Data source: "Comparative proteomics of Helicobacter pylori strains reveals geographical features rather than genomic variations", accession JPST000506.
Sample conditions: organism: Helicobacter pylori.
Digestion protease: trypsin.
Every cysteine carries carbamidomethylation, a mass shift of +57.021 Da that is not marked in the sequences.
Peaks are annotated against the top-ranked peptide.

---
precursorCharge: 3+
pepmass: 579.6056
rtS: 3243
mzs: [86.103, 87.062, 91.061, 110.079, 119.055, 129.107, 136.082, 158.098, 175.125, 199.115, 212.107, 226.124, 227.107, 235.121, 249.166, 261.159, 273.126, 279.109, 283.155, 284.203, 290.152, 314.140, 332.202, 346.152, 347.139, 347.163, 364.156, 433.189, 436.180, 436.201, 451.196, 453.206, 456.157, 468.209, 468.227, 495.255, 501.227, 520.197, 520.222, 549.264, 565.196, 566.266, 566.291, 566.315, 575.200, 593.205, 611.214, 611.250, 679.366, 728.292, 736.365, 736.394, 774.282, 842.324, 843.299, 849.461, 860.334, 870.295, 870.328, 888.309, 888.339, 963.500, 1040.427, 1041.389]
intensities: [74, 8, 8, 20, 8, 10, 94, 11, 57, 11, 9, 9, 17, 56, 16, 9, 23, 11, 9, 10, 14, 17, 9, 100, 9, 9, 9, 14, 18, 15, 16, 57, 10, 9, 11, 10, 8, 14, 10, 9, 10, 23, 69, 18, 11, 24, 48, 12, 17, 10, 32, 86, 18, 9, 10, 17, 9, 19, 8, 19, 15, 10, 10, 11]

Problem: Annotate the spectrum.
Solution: 158.10 -> y(1)-NH3, 175.13 -> y(1), 227.11 -> y(3)++, 235.12 -> b(2), 273.13 -> y(2)-NH3, 290.15 -> y(2), 346.15 -> b(3)-H2O, 364.16 -> b(3), 433.19 -> b(4)-H2O, 436.18 -> y(3)-NH3, 451.20 -> b(4), 453.21 -> y(3), 501.23 -> b(8)++, 549.26 -> y(4)-NH3, 566.29 -> y(4), 593.21 -> b(5)-H2O, 611.21 -> b(5), 679.37 -> y(5), 736.39 -> y(6), 774.28 -> b(6), 849.46 -> y(7), 860.33 -> a(7), 870.33 -> b(7)-H2O, 888.34 -> b(7), 963.50 -> y(8), 1040.43 -> b(9)-H2O, 1041.39 -> b(9)-NH3

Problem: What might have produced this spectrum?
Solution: HPESCYNLGIIYDR [0.99]

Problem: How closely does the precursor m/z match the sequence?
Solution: The deviation from the calculated m/z of 579.6069 is -2.2 ppm.

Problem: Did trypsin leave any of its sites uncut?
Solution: Count: 0.

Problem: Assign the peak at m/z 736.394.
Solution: The ion observed at m/z 736.394 is y(6). It represents the last 6 residues (GIIYDR), charge 1+.

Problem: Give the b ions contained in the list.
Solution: b2, b3, b4, b5, b6, b7 and b8.